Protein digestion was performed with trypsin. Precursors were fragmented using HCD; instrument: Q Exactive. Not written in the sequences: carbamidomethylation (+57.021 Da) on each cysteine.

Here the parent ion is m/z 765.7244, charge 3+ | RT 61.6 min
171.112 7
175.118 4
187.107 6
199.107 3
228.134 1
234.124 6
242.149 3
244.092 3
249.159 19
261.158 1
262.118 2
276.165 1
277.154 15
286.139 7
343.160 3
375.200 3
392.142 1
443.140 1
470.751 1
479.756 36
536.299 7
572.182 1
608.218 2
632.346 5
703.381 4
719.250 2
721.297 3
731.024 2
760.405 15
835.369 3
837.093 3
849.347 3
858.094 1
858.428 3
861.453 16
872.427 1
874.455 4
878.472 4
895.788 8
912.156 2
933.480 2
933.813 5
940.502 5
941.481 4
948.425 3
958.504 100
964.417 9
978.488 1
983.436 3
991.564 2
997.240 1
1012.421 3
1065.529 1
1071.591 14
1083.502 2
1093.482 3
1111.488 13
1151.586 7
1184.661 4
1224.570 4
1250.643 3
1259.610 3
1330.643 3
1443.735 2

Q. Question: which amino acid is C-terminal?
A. R, arginine.

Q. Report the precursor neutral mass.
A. The expression (m/z − 1.00728) × 3 evaluates to 2294.151 Da.

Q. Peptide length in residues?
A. 19 residues long.

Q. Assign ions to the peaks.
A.
171.112  int. PT-CO
175.118  y1
199.107  int. PT
228.134  int. VQ
244.092  int. QD
249.159  a2
261.158  int. FI
276.165  y2
277.154  b2
343.160  int. VQD
392.142  int. DEF
470.751  y8-H2O++
479.756  y8++
536.299  y9++
632.346  y4
703.381  y5
760.405  y6
835.369  b7
861.453  y7
940.502  y8-H2O
941.481  y8-NH3
958.504  y8
964.417  b8
1071.591  y9
1083.502  a9
1093.482  b9-H2O
1111.488  b9
1184.661  y10
1224.570  b10
1443.735  y12-NH3

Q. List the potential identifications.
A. YLVQDTDEFILPTGANK(+114.04)TR (prob. 99%)

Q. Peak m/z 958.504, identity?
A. m/z 958.504 represents y8, namely the last 8 residues (PTGANKTR), charge 1+.

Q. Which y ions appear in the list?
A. y1, y2, y4, y5, y6, y7, y8, y9 and y10.

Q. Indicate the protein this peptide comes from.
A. Mitochondrial import inner membrane translocase subunit Tim23 (Timm23, Q9WTQ8), residues 52 to 70.